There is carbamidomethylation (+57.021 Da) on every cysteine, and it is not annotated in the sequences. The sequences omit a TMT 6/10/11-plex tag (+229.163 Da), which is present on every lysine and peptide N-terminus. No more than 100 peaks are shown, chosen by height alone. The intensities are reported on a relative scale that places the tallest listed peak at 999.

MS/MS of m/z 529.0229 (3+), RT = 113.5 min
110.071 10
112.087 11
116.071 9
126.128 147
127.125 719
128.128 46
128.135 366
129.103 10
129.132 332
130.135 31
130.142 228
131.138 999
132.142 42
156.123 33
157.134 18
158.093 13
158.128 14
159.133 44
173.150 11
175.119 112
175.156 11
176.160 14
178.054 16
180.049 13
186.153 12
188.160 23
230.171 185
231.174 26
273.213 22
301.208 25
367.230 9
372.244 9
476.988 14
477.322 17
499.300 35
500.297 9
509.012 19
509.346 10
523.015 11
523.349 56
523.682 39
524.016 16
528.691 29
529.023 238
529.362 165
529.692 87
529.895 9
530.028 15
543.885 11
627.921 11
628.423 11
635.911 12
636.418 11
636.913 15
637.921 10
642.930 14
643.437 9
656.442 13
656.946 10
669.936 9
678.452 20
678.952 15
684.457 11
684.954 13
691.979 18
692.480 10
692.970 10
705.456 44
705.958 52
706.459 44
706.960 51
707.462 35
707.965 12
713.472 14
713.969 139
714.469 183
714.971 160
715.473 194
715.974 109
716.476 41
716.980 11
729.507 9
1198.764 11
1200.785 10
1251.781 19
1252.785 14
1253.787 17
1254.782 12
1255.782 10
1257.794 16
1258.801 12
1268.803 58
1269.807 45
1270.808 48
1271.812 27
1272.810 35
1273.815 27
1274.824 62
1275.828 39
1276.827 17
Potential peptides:
1. AAKKPAGVR, 0.99
Molecular formula: C63[13C]12H132N17[15N]3O16; Theoretical neutral mass: 1584.0444 Da; Cleavages seen: 7 of 8; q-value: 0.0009; Protein: Histone H1.2 (H1-2, P15864); Measured neutral mass: 1584.047 Da; Residues whose order the peaks leave open: P5-A6
Interpreted peaks:
y1 175.119
y5 499.300
y8++ 642.930
b1 301.208
b2 372.244
b3 729.507
b4++ 543.885
b6++ 627.921
b7++ 656.442
y1-NH3 158.093
a1 273.213
prec-H2O+++ 523.015
prec-NH3+++ 523.349
prec+++ 529.023
immonium R-NH3 112.087
whole tag 230.171
tag reporter 126.128
tag reporter 127.125
tag reporter 128.128
tag reporter 128.135
tag reporter 129.132
tag reporter 130.135
tag reporter 130.142
tag reporter 131.138
tag reporter M+1 132.142
whole tag M+1 231.174
prec-NH3+++ M+1 523.682
prec-NH3+++ M+2 524.016
prec+++ M+1 529.362
prec+++ M+2 529.692
prec+++ M+3 530.028
b6++ M+1 628.423
y8++ M+1 643.437
b7++ M+1 656.946

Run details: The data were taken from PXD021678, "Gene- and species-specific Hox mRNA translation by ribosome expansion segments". The sample material stems from Mus musculus. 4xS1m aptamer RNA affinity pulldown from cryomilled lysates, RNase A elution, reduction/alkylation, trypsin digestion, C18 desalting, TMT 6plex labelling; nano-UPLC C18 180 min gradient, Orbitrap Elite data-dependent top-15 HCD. Peptides were generated by digestion with trypsin. Fragmentation: HCD; instrument: LTQ Orbitrap Elite.